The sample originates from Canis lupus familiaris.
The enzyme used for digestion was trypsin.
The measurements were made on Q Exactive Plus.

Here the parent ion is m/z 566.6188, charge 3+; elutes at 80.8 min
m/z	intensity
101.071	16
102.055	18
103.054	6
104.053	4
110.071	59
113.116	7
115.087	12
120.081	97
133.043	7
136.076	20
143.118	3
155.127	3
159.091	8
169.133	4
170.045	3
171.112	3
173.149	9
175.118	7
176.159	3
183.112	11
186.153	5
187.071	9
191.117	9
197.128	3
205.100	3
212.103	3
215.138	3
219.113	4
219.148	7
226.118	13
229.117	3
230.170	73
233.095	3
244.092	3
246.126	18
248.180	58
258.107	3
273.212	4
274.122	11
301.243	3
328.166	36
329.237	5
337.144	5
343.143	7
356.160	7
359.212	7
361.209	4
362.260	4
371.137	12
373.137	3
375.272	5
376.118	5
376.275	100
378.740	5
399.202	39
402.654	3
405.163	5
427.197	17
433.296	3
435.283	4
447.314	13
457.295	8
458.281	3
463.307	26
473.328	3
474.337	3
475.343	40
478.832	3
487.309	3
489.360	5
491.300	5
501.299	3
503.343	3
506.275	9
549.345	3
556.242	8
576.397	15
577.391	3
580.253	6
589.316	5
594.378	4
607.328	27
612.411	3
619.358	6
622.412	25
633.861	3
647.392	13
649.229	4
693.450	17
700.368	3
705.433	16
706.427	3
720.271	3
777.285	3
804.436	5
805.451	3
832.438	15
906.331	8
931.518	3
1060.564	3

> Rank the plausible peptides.
C[+57.0215]LMEDAGEVAFVK[+229.1629]
Chance of being right: 99%

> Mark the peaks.
imm. E (102.055), imm. M (104.053), imm. F (120.081), a(1) (133.043), cleaved tag (230.170), int DAG (244.092), a(2) (246.126), int AGE (258.107), b(2) (274.122), int EDAG (373.137), int MED (376.118), y(1) (376.275), b(3) (405.163), y(2) (475.343), y(3) (622.412), b(5) (649.229), y(4) (693.450), b(6) (720.271), b(7) (777.285), b(8) (906.331)